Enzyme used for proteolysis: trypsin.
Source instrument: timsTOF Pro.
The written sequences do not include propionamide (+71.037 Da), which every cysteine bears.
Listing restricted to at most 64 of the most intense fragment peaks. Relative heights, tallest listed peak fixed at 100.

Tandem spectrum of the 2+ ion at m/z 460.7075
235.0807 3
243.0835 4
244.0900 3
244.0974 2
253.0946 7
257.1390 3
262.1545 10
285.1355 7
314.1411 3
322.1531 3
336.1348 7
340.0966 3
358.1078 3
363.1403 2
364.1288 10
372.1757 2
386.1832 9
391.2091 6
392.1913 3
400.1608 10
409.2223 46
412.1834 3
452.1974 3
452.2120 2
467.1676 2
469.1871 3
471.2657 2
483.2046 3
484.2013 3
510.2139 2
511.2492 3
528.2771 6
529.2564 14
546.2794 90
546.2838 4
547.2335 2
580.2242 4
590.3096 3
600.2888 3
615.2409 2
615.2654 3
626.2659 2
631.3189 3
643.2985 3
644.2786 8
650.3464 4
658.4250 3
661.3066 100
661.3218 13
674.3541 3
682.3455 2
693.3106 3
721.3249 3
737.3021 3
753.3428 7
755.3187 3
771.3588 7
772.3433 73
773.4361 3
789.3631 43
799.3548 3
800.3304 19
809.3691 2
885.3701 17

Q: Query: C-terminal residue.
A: Arginine (R).

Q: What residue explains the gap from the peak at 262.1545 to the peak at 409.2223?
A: Gap of 147.0678 observed, consistent with residue mass 147.0684 for phenylalanine (F).

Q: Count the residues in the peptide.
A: 7 amino acid residues.

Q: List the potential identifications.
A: MQDHFSR
Estimated probability: 99%

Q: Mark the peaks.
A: y5 = 661.3066; y4 = 546.2794; y6-NH3 = 772.3433; y3 = 409.2223; y6 = 789.3631; y4-NH3 = 529.2564; DHF internal = 400.1608; y2 = 262.1545; y6-H2O(2+) = 386.1832; y5-NH3 = 644.2786; HF internal = 285.1355; DH internal = 253.0946; y6-H2O = 771.3588; y4-H2O = 528.2771; y3-H2O = 391.2091; b2-NH3 = 243.0835; b3-NH3 = 358.1078; y5-H2O = 643.2985; y5-H2O(2+) = 322.1531; parent-NH3(2+) = 452.1974; y3-NH3 = 392.1913; HF-CO internal = 257.1390

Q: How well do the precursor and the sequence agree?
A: The calculated value is m/z 460.7058, and the resulting error is +3.7 ppm.